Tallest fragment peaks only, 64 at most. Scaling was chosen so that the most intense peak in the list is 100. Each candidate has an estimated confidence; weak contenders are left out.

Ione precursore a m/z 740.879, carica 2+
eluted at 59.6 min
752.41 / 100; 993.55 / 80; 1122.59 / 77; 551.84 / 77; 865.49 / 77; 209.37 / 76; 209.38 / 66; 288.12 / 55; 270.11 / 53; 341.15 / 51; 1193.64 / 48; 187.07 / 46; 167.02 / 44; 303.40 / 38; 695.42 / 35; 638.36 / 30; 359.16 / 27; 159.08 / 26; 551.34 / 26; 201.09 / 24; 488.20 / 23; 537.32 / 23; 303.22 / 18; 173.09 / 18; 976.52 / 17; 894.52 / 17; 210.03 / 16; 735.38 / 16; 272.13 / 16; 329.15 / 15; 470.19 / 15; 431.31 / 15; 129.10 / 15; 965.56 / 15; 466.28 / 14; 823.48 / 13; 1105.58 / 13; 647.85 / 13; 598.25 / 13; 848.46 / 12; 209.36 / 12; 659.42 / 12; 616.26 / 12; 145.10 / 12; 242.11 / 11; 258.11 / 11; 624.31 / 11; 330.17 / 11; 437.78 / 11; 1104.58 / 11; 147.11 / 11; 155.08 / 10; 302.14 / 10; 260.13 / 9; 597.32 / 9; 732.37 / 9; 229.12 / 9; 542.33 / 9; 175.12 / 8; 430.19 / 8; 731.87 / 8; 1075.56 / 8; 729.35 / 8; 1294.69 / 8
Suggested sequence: DATAEQINTAYRK
How sure: 99%
Chemical formula: C62H101N19O23 | Monoisotopic mass: 1479.7318 Da | From protein: LD27406p (Dmel\CG8531, Q7K0W1) | Protein positions: 25-37 | Measured neutral mass: 1479.743 Da | Residues the ladder does not order: D1-A2
Matched peaks:
752.41 / 100 y6; 993.55 / 80 y8; 1122.59 / 77 y9; 551.84 / 77 ?; 865.49 / 77 y7; 209.37 / 76 ?; 209.38 / 66 ?; 288.12 / 55 b3; 270.11 / 53 b3-H2O; 341.15 / 51 b4-H2O; 1193.64 / 48 y10; 187.07 / 46 b2; 167.02 / 44 ?; 303.40 / 38 ?; 695.42 / 35 ?; 638.36 / 30 y5; 359.16 / 27 b4; 159.08 / 26 a2; 551.34 / 26 ?; 201.09 / 24 int. AE; 488.20 / 23 b5; 537.32 / 23 y4; 303.22 / 18 y2; 173.09 / 18 int. AT; 976.52 / 17 y8-NH3; 894.52 / 17 ?; 210.03 / 16 ?; 735.38 / 16 y6-NH3; 272.13 / 16 ?; 329.15 / 15 int. AEQ; 470.19 / 15 b5-H2O; 431.31 / 15 ?; 129.10 / 15 y1-H2O; 965.56 / 15 ?; 466.28 / 14 y3; 823.48 / 13 ?; 1105.58 / 13 y9-NH3; 647.85 / 13 y11²⁺; 598.25 / 13 b6-H2O; 848.46 / 12 y7-NH3; 209.36 / 12 ?; 659.42 / 12 ?; 616.26 / 12 b6; 145.10 / 12 int. AT-CO; 242.11 / 11 ?; 258.11 / 11 int. EQ; 624.31 / 11 ?; 330.17 / 11 ?; 437.78 / 11 ?; 1104.58 / 11 y9-H2O; 147.11 / 11 y1; 155.08 / 10 int. AT-H2O; 302.14 / 10 int. TAE; 260.13 / 9 a3; 597.32 / 9 y10²⁺; 732.37 / 9 prec-NH3²⁺; 229.12 / 9 ?; 542.33 / 9 ?; 175.12 / 8 ?; 430.19 / 8 int. TAEQ; 731.87 / 8 prec-H2O²⁺; 1075.56 / 8 ?; 729.35 / 8 b7; 1294.69 / 8 y11
Likely interfering peptide: ETGSAAAAQPVAPVGR/2 at m/z 741.39, with 175.12 (y1); 695.42 (y7); 823.48 (y8); 894.52 (y9); 965.56 (y10)

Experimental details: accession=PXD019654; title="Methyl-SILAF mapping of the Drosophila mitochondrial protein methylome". Sample species: Drosophila melanogaster. The digesting enzyme was trypsin. Fragmentation technique: HCD.